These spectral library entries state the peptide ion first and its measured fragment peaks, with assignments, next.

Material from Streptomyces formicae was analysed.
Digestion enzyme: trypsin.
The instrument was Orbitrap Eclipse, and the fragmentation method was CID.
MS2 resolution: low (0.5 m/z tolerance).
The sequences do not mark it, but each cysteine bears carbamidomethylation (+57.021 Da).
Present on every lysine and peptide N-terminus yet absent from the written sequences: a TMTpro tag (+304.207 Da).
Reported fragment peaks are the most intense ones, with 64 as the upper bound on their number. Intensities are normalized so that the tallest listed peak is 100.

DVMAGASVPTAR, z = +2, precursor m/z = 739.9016
[687.47, 100]
[718.87, 49]
[1321.71, 39]
[1318.67, 38]
[1059.60, 33] "y11"
[1323.68, 28]
[713.76, 27]
[1322.68, 27]
[705.32, 25]
[420.22, 22] "b1"
[730.92, 21] "precursor-H2O++"
[722.14, 21]
[686.40, 20]
[1320.70, 20]
[1017.58, 19] "b8-H2O"
[704.83, 18]
[1319.69, 18]
[1324.69, 17]
[960.51, 16] "y10"
[1035.55, 15] "b8"
[758.25, 15]
[697.79, 15]
[721.48, 13] "b4"
[829.51, 12] "y9"
[444.26, 10] "y4"
[717.87, 10]
[713.36, 10]
[650.36, 10] "b3"
[519.34, 10] "b2"
[849.52, 8] "b6"
[1249.63, 8]
[427.17, 7] "y4-NH3"
[686.84, 7]
[816.40, 7]
[815.50, 6]
[936.52, 6] "b7"
[1060.57, 6] "y11 isotope"
[664.34, 6]
[1317.67, 6]
[665.25, 6]
[694.21, 5]
[630.37, 5] "y6"
[1304.67, 4] "b11"
[708.98, 4]
[704.23, 4]
[698.33, 4]
[640.54, 4]
[707.90, 4]
[728.32, 4]
[1325.64, 4]
[1174.62, 4]
[703.79, 3]
[731.59, 3]
[663.14, 3]
[1103.54, 3]
[719.77, 3]
[814.43, 3]
[715.18, 3]
[701.75, 3]
[778.15, 3]
[697.13, 3]
[543.36, 3] "y5"
[1247.65, 3]
[663.44, 3]
Certainty: very high, 99%

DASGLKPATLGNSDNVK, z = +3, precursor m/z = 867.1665
[1223.13, 100]
[1223.63, 43]
[1222.63, 39]
[591.42, 21]
[590.82, 20] "b6++"
[664.39, 15] "y3"
[1091.07, 15] "y16++"
[968.97, 14] "b14++"
[1214.67, 14]
[1419.75, 13] "y11"
[1420.80, 13] "y11 isotope"
[1214.17, 13]
[1222.15, 12]
[451.30, 12] "y1"
[1075.54, 11] "b16++"
[1037.50, 10] "y7"
[782.51, 10]
[1186.12, 10]
[1038.48, 9]
[1180.68, 8] "b6"
[420.25, 8] "b1"
[1186.64, 8]
[1025.52, 8] "b15++"
[814.94, 7]
[781.90, 7] "b10++"
[849.36, 7]
[1026.06, 7]
[1181.78, 6] "b6 isotope"
[968.50, 6]
[969.47, 6]
[849.91, 6]
[855.82, 6]
[1213.64, 6]
[725.43, 5] "b9++"
[832.43, 5]
[773.58, 5]
[1224.27, 5]
[1150.61, 5] "y8"
[1091.60, 5]
[665.38, 5] "y3 isotope"
[1421.70, 5]
[927.01, 5]
[674.95, 4]
[748.39, 4] "b5"
[1090.57, 4]
[710.83, 4]
[810.93, 4]
[779.51, 4] "y4"
[1026.59, 4]
[1185.62, 4]
[1151.70, 4] "y8 isotope"
[1221.64, 4]
[710.35, 4] "y11++"
[1237.11, 4]
[1075.04, 4]
[1251.65, 4] "y9"
[749.46, 4]
[852.34, 3]
[1076.06, 3]
[550.37, 3]
[772.96, 3] "b10-H2O++"
[725.86, 3]
[1148.59, 3]
[810.41, 3] "b11++"
Certainty: very high, 99%